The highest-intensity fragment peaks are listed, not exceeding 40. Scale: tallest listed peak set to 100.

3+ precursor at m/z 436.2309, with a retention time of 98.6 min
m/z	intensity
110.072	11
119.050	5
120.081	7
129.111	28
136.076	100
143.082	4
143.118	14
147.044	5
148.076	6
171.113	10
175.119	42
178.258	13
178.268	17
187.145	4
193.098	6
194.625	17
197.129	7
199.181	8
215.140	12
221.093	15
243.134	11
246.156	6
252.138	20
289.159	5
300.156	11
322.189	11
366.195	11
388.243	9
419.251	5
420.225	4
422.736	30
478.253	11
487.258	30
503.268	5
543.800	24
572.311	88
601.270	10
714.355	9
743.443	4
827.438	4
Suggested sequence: YGLELLDDGRR (high)
Mods: none | Monoisotopic mass: 1305.6677 Da | Intensity explained: 75% | Taxon: Rhizobium etli | Residues the ladder does not order: L6-D7, G9-R10
Matched peaks:
136.076,imm(Y)
143.118,internal GL-CO
171.113,internal GL
175.119,y1
193.098,a2
194.625,y3++
221.093,b2
243.134,y4-H2O++
252.138,y4++
300.156,internal GLE
366.195,y6++
388.243,y3
422.736,y7++
478.253,y8-H2O++
487.258,y8++
503.268,y4
543.800,y9++
572.311,y10++
601.270,y5-NH3
714.355,y6-NH3
827.438,y7-NH3

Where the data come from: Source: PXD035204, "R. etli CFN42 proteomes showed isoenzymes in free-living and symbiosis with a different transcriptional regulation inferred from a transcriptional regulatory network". The biological source of the sample is Rhizobium etli CFN 42. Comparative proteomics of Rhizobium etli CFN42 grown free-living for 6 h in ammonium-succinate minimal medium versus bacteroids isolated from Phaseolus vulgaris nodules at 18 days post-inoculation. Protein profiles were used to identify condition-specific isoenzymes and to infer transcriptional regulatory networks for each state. Conditions of this sample: strain: CFN42; material: free-living cells; setting: free-living culture; time: 6 h growth; medium: minimal medium with ammonium chloride and succinate. The protease here was trypsin. Instrument = LTQ; fragmentation = HCD.